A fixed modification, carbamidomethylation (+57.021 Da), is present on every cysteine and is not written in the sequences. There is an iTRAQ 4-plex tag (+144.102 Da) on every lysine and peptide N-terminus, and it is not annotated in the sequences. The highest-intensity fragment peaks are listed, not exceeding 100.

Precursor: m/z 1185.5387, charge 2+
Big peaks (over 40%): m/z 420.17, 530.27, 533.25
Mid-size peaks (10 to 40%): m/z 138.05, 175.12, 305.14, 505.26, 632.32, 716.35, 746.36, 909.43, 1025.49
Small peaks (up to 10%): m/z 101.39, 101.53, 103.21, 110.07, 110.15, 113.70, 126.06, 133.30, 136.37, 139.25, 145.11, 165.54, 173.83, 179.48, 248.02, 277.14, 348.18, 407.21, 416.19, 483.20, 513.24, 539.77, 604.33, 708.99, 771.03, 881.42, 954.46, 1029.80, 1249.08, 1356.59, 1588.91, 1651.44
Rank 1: CDLVNYSYGEATHWPNSGR
How sure: confident
Alternative assignments: -
Modifications: only the fixed ones
Chemical formula: C100[13C]3H148N29[15N]O33S
Error: +0.5 ppm
Cleavages seen: 11 of 18
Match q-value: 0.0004
Taxon: Mus musculus
Observed mass: 2369.063 Da
Marked peaks: b2 at 420.17 | y5 at 530.27 | b3 at 533.25 | b4 at 632.32 | b5 at 746.36 | a3 at 505.26 | y6 at 716.35 | b6 at 909.43 | y9 at 1025.49 | y1 at 175.12 | b1 at 305.14 | a1 at 277.14 | y4-NH3 at 416.19 | whole tag at 145.11 | y8 at 954.46 | a4 at 604.33 | imm(H) at 110.07

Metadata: Sampled organism(s): Mus musculus. Experimental condition: material: sperm; itraq mix: Cmtm4 knockout and wild type. enzyme=trypsin. Acquired on Q Exactive.